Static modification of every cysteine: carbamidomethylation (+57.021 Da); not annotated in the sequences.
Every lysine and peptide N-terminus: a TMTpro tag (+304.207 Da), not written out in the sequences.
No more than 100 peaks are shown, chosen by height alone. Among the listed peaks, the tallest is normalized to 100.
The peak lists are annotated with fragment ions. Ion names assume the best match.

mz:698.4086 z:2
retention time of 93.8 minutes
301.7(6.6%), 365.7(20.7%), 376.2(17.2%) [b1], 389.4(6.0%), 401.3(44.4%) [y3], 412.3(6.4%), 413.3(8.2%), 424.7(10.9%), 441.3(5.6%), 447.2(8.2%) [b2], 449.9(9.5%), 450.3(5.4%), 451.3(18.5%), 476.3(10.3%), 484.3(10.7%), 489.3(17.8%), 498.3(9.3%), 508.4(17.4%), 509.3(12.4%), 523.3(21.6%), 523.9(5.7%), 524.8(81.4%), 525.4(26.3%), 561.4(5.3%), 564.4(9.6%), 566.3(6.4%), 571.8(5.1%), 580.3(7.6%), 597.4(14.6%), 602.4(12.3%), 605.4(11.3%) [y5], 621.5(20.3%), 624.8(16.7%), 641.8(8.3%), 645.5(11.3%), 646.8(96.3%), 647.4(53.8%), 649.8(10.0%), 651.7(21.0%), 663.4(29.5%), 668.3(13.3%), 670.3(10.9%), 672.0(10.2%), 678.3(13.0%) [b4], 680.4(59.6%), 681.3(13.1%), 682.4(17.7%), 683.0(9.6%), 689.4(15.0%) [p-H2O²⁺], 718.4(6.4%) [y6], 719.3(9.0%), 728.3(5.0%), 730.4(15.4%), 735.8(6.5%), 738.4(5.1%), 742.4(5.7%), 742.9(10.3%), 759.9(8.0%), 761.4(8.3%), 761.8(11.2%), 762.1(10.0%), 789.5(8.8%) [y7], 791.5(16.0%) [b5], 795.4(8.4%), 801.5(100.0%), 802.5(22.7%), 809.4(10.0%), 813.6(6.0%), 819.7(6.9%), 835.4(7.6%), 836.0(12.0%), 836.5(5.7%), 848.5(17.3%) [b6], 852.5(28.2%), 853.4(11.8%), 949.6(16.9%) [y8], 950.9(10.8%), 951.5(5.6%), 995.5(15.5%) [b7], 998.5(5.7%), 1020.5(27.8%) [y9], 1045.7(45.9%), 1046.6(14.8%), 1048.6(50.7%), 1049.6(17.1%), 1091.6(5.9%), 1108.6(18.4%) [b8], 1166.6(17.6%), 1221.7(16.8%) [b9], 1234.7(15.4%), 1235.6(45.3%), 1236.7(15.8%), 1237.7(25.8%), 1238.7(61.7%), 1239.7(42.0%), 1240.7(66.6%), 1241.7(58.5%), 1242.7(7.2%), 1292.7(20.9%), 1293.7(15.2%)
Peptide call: AACALGFLLR [0.90]
Calculated monoisotopic mass: 1394.8029 Da
Precursor error: -0.2 ppm
Explained intensity: 13%

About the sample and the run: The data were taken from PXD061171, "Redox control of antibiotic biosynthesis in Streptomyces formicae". The biological material was derived from Streptomyces formicae. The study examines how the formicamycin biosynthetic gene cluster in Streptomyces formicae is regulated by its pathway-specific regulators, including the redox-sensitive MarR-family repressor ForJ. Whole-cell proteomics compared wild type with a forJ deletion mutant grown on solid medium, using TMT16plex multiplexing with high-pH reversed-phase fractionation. Enzyme: trypsin. MS2 spectra: CID, acquired on Orbitrap Eclipse. Fragments were measured at unit resolution, so match them within 0.5 m/z.